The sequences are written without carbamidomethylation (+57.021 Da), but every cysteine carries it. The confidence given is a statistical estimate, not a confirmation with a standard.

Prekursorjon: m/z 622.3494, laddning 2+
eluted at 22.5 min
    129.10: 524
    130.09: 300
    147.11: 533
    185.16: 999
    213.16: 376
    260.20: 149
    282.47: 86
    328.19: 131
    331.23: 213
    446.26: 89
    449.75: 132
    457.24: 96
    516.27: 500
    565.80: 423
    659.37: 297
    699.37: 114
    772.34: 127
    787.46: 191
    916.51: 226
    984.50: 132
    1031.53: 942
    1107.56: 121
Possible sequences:
1. LVDEKNVDALK, probability 99%
Modified residues: none
Chemical formula: C54H94N14O19
Mass error: +1.8 ppm
From protein: Phosphoglucomutase-2 (pgm-2, O45934)
Residues: 31-41
Species: Caenorhabditis elegans
Order not shown by the fragments: none
Interpreted peaks:
- y1, 147.11
- y2, 260.20
- y3, 331.23
- y4, 446.26
- y6, 659.37
- y7, 787.46
- y8, 916.51
- y9, 1031.53
- y9^2, 516.27
- y10^2, 565.80
- b2, 213.16
- b3, 328.19
- b4, 457.24
- b6, 699.37
- b9, 984.50
- y1-H2O, 129.10
- y1-NH3, 130.09
- y8-H2O^2, 449.75
- a2, 185.16

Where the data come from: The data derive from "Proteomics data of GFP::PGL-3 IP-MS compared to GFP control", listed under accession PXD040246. Sample origin: Caenorhabditis elegans. Recorded for this sample: material: embryos; treatment: heat stress (26 °C); extract: GFP-Trap immunoprecipitation. Peptides were produced with trypsin as the protease. The measurements used Orbitrap Exploris 480 as the mass spectrometer and HCD for fragmentation.